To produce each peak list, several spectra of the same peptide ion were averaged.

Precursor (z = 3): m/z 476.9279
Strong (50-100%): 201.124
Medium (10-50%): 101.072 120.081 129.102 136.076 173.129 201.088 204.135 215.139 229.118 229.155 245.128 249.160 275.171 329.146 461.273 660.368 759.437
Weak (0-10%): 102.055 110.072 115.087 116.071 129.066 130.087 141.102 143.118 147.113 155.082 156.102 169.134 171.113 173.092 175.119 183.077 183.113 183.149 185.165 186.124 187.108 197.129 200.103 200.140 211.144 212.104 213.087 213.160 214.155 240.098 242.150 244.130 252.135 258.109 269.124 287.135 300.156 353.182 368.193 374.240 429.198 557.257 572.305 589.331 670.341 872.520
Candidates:
* DIAEQLVAQSVAGK 99%
Modifications: none; Elemental formula: C61H105N17O22; Calculated monoisotopic mass: 1427.7620 Da; Residues whose order the peaks leave open: D1-I2
Interpreted peaks: {"a2": 201.124, "y7": 660.368, "int. AEQ": 329.146, "b2": 229.118, "y3": 275.171, "y5": 461.273, "y1-18": 129.102, "int. AE": 201.088, "imm. Q": 101.072, "y2": 204.135, "y8": 759.437, "y1": 147.113, "b3": 300.156, "b5": 557.257, "int. AE-28": 173.092, "y6": 589.331, "b6": 670.341, "int. EQ": 258.109, "int. AQ": 200.103, "int. LV-28": 185.165, "y6-17": 572.305, "b4": 429.198, "y4": 374.240, "int. VA-28": 143.118, "int. VA": 171.113, "imm. E": 102.055, "int. EQ-18": 240.098, "y1-17": 130.087, "int. LV": 213.160, "int. AQS-18": 269.124, "y9": 872.520, "y2-17": 187.108, "int. AQS": 287.135, "y2-18": 186.124, "int. QL": 242.150, "int. QL-28": 214.155, "int. AG": 129.066, "int. AE-18": 183.077}

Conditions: Material from Escherichia coli was analysed. Tandem mass spectra were obtained by HCD.